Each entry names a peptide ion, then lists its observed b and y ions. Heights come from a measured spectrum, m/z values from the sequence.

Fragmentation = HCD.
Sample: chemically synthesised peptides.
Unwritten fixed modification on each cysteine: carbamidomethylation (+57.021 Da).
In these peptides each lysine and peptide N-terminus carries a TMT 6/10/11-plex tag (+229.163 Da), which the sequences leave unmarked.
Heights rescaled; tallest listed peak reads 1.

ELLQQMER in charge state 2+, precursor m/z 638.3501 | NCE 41
175.119 1.00 y1;
304.162 0.11 y2;
359.213 0.79 b1;
435.202 0.08 y3;
472.297 0.94 b2;
563.261 0.09 y4;
585.381 0.87 b3;
691.319 0.14 y5;
713.440 0.59 b4;
804.403 0.18 y6;
841.498 0.32 b5;
917.487 0.33 y7

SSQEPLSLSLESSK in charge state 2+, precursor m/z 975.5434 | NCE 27
317.202 0.19 b1;
376.276 0.22 y1;
404.234 0.14 b2;
463.308 0.17 y2;
532.293 0.28 b3;
550.340 0.44 y3;
645.379 0.04 y10^2+;
661.335 1.00 b4;
679.382 0.15 y4;
758.388 0.04 b5;
792.466 0.10 y5;
871.472 0.14 b6;
879.498 0.27 y6;
958.504 0.12 b7;
992.583 0.10 y7;
1071.588 0.09 b8;
1079.615 0.10 y8;
1158.620 0.03 b9;
1192.699 0.01 y9;
1289.751 0.25 y10;
1400.747 0.04 b11;
1418.794 0.02 y11

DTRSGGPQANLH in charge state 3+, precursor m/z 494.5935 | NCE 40
156.077 1.00 y1;
269.161 0.07 y2;
301.677 0.02 b3^2+;
340.180 0.01 y6^2+;
345.197 0.19 b1;
383.204 0.02 y3;
402.214 0.17 b6^2+;
446.245 0.02 b2;
450.740 0.05 b7^2+;
454.241 0.01 y4;
514.770 0.41 b8^2+;
550.288 0.32 b9^2+;
569.292 0.02 y11^2+;
607.310 0.91 b10^2+;
663.852 0.05 b11^2+;
1213.612 0.04 b10

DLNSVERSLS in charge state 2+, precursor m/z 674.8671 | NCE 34
219.134 0.09 y2;
345.197 1.00 b1;
458.281 0.18 b2;
462.267 0.36 y4;
522.288 0.82 b7^2+;
565.804 0.55 b8^2+;
572.324 0.27 b3;
622.346 0.45 b9^2+;
659.356 0.45 b4;
758.425 0.36 b5;
777.410 0.09 y7;
887.467 0.27 b6;
891.453 0.09 y8;
1004.537 0.36 y9

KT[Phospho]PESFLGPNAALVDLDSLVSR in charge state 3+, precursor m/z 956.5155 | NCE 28
175.119 0.04 y1;
262.151 0.05 y2;
294.218 0.04 b1^2+;
361.219 0.03 y3;
384.725 1.00 b2^2+;
497.772 0.23 b4^2+;
541.288 0.03 b5^2+;
561.336 0.28 y5;
587.428 0.03 b1;
614.823 0.07 b6^2+;
671.365 0.54 b7^2+;
676.362 0.08 y6;
699.875 0.40 b8^2+;
735.402 0.15 y14^2+;
748.402 0.04 b9^2+;
763.912 0.06 y15^2+;
768.442 0.04 b2;
789.446 0.19 y7;
805.423 0.13 b10^2+;
820.454 0.04 y16^2+;
840.942 0.27 b11^2+;
876.460 0.30 b12^2+;
904.473 0.28 y8;
933.002 0.23 b13^2+;
937.505 0.02 y18^2+;
982.537 0.11 b14^2+;
994.537 0.02 b4;
1003.542 0.28 y9;
1040.050 0.10 b15^2+;
1050.552 0.19 y20^2+;
1096.592 0.03 b16^2+;
1116.626 0.21 y10;
1154.106 0.06 b17^2+;
1187.663 0.17 y11;
1258.700 0.08 y12;
1341.722 0.04 b7;
1372.743 0.02 y13;
1398.743 0.05 b8;
1469.796 0.10 y14;
1526.817 0.19 y15;
1639.901 0.04 y16;
1874.002 0.03 y18

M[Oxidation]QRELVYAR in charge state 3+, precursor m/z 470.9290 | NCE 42
175.119 1.00 y1;
246.156 0.17 y2;
377.206 0.08 b1;
395.708 0.06 b4^2+;
409.219 0.69 y3;
452.250 0.06 b5^2+;
453.761 0.09 y7^2+;
501.784 0.07 b6^2+;
505.264 0.04 b2;
508.288 0.57 y4;
517.791 0.28 y8^2+;
583.315 0.04 b7^2+;
621.372 0.37 y5;
750.414 0.28 y6

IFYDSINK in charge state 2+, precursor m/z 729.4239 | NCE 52
343.254 1.00 b1;
376.276 0.23 y1;
490.319 0.38 y2;
603.403 0.03 y3;
653.386 0.04 b3;
690.435 0.04 y4;
768.413 0.22 b4;
855.445 0.03 b5

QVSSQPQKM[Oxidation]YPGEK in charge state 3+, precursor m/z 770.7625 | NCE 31
358.229 0.43 b1;
376.276 0.29 y1;
457.297 0.29 b2;
631.361 0.14 b4;
659.393 1.00 y4;
671.398 0.43 b8^2+;
744.916 0.57 b9^2+;
759.420 0.57 b5;
776.434 0.43 y9^2+;
822.456 0.29 y5;
826.448 0.43 b10^2+;
927.495 0.29 y12^2+;
968.006 0.14 b13^2+;
969.491 0.14 y6;
977.029 0.29 y13^2+

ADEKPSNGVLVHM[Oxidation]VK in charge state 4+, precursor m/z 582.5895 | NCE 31
376.276 0.27 y1;
380.223 0.45 y4^2+;
429.757 0.09 y5^2+;
451.771 0.09 b4^2+;
475.344 0.36 y2;
569.326 0.36 b12^3+;
618.338 0.27 b13^3+;
622.380 0.27 y3;
629.346 0.27 b8^2+;
678.880 0.64 b9^2+;
735.422 1.00 b10^2+;
759.438 0.18 y4;
784.956 1.00 b11^2+

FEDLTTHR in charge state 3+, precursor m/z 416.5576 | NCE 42
156.593 0.08 y2^2+;
175.119 0.58 y1;
207.116 0.04 y3^2+;
257.640 0.01 y4^2+;
312.178 0.24 y2;
377.239 0.39 b1;
413.226 0.34 y3;
506.281 0.39 b2;
514.273 0.26 y4;
621.308 1.00 b3;
627.357 0.02 y5;
734.392 0.03 b4

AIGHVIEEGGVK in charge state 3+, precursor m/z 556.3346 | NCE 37
301.207 0.03 b1;
304.690 1.00 b4^2+;
354.224 0.35 b5^2+;
376.276 0.23 y1;
410.766 0.06 b6^2+;
414.291 0.05 b2;
471.313 0.40 b3;
475.287 0.07 b7^2+;
475.344 0.04 y2;
532.366 0.10 y3;
539.808 0.02 b8^2+;
568.319 0.02 b9^2+;
589.387 0.33 y4;
608.372 0.54 b4;
707.440 0.10 b5;
718.430 0.22 y5;
820.524 0.02 b6;
847.472 0.28 y6;
960.556 0.13 y7;
1059.625 0.01 y8

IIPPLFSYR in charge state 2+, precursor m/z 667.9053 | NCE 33
175.119 0.19 y1;
338.182 0.03 y2;
343.254 0.89 b1;
391.713 0.01 y6^2+;
425.214 0.02 y3;
440.240 0.06 y7^2+;
456.338 1.00 b2;
553.391 0.02 b3;
572.283 0.02 y4;
763.528 0.15 b5;
782.420 0.07 y6;
879.472 0.99 y7;
910.596 0.07 b6;
992.556 0.37 y8;
997.628 0.05 b7;
1160.692 0.04 b8

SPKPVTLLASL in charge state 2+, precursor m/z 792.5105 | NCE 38
132.102 0.03 y1;
219.134 0.10 y2;
290.171 0.02 y3;
317.202 0.17 b1;
484.321 0.20 b5^2+;
534.845 0.68 b6^2+;
591.387 1.00 b7^2+;
617.387 0.01 y6;
647.929 0.70 b8^2+;
683.447 0.37 b9^2+;
726.963 0.09 b10^2+;
771.513 0.06 b3;
967.634 0.02 b5;
1068.682 0.03 b6;
1181.766 0.02 b7;
1267.819 0.02 y10;
1294.850 0.01 b8